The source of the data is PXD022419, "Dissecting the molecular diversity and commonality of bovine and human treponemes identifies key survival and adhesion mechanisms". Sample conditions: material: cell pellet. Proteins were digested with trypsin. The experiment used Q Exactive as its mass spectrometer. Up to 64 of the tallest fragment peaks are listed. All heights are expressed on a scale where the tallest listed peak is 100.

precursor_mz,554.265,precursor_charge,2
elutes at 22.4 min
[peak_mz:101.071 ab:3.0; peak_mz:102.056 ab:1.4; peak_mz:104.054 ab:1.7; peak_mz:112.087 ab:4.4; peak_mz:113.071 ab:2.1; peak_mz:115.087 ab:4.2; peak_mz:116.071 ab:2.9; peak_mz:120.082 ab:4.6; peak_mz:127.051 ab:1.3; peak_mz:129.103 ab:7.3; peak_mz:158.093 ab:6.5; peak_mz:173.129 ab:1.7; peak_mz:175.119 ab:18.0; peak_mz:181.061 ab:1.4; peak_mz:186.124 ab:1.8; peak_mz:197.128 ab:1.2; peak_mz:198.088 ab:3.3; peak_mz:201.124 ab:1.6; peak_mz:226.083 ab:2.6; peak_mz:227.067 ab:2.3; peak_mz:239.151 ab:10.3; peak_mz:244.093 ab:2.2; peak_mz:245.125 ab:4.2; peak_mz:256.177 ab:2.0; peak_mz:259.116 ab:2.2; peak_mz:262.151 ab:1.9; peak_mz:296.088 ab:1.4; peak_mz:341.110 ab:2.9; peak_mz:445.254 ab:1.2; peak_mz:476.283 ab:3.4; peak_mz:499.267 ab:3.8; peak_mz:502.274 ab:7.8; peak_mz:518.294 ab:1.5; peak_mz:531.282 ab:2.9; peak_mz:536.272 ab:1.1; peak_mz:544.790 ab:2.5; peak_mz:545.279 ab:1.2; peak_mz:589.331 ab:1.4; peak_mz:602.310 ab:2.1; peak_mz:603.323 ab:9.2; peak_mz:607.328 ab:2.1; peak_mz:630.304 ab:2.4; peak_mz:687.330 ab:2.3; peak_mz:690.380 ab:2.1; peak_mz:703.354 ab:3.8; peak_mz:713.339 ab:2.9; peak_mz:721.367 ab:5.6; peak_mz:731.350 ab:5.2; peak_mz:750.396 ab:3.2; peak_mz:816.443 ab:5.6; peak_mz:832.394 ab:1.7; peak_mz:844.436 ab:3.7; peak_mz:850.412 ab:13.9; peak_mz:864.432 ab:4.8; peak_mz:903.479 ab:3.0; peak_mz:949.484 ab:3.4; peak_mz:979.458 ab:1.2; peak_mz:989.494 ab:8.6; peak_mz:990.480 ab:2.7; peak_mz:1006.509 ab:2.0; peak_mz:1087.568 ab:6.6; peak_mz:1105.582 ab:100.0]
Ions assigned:
ion	m/z
y1	175.12
y6	603.32
y5	502.27
y1-NH3	158.09
y8	864.43
imm. F	120.08
imm. R-NH3	112.09
y7	750.40
a1	101.07
b3-NH3	341.11
b2-H2O	226.08
b2-NH3	227.07
b2	244.09
y9	979.46
y4	445.25
Top hit: QDNFTGAQAR (very high, 99%)
Modified residues: none | Theoretical neutral mass: 1106.5105 Da | Intensity explained: 23% | Bond coverage: 7 of 9 | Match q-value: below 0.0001
Looks chimeric with: VRENMTLSR, charge 2, m/z 553.29; its peaks: b2 256.18, y2 262.15, y4 476.28, b4 499.27, y5 607.33, b5 630.30, y6 721.37, b6 731.35, b7 844.44, y7 850.41, y8 1006.51